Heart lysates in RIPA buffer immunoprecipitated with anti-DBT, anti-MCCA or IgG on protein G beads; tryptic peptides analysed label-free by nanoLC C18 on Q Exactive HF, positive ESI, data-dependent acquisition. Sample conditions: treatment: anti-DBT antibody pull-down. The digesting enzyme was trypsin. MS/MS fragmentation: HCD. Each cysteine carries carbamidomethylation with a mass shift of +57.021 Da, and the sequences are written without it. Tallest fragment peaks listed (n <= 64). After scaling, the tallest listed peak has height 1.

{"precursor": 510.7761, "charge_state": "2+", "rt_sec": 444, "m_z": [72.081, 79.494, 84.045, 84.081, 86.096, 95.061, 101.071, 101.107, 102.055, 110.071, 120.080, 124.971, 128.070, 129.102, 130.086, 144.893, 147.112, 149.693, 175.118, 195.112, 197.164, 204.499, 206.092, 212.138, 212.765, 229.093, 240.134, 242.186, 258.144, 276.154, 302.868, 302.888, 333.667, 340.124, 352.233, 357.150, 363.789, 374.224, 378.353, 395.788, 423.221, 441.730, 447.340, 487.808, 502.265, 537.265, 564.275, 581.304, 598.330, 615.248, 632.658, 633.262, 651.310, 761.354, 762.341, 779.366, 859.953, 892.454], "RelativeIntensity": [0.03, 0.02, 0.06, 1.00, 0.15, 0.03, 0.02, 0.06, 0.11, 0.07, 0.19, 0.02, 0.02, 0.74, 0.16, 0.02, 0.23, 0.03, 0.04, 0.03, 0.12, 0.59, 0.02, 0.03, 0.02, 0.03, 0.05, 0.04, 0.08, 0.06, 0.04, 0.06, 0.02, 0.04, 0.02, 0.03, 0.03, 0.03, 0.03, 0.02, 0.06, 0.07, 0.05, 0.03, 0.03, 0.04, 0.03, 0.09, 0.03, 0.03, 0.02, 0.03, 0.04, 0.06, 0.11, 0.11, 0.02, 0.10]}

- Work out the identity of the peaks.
  y1	147.112
y2	276.154
y3	423.221
y4	537.265
y5	651.310
y6	779.366
y7	892.454
b2	242.186
b5	598.330
y1-H2O	129.102
y1-NH3	130.086
y2-H2O	258.144
y6-H2O	761.354
y6-NH3	762.341
b3-H2O	352.233
b5-NH3	581.304
a1	101.107
precursor-NH3²⁺	502.265
QNN internal	357.150
immonium E-H2O	84.045
immonium K-NH3	84.081
immonium L/I	86.096
immonium Q	101.071
immonium E	102.055
immonium F	120.080

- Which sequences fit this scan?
  KIQNNFEK (secure, 99%)

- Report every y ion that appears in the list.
  y1, y2, y3, y4, y5, y6 and y7.

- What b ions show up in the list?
  b2 and b5.